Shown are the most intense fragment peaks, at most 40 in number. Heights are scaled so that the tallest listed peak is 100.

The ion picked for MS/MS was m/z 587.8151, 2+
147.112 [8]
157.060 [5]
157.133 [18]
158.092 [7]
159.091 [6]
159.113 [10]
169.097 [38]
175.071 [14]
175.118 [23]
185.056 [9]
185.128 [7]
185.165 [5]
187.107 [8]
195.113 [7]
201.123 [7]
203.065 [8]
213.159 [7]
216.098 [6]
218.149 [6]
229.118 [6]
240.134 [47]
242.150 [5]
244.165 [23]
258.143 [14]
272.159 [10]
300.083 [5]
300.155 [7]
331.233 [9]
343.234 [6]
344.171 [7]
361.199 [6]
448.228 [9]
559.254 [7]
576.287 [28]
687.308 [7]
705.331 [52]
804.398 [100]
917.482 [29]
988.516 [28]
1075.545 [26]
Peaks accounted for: 175.118 [y_1 +R] | 361.199 [y_2 +W] | 448.228 [y_3 +S] | 576.287 [y_4 +Q] | 705.331 [y_5 +E] | 804.398 [y_6 +V] | 917.482 [y_7 +I] | 988.516 [y_8 +A] | 1075.545 [y_9 +S] | 187.107 [b_2 +VS] | 258.143 [b_3 +A] | 158.092 [y_1-NH3] | 344.171 [y_2-NH3] | 559.254 [y_4-NH3] | 169.097 [b_2-H2O] | 240.134 [b_3-H2O] | 159.113 [a_2] | 157.133 [AI-CO internal] | 185.128 [AI internal] | 185.165 [IV-CO internal] | 201.123 [VE-CO internal] | 213.159 [IV internal] | 216.098 [QS internal] | 229.118 [VE internal] | 272.159 [SAI internal] | 159.091 [immonium W]
Rank 1: VSAIVEQSWR
Est. probability: 99%
Modifications: none; Formula: C52H83N15O16; Precursor mass error: +1.2 ppm; Explained intensity: 81%; Bond coverage: 9 of 9; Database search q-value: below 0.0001

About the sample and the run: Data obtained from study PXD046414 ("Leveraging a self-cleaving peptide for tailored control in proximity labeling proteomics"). Taxonomy: Homo sapiens. The sample: material: cells; extract: streptavidin pull-down of biotinylated proteins. Protein cleavage by trypsin. For these measurements the instrument was Q Exactive HF. Note that fragments of known charge are reported as if singly charged.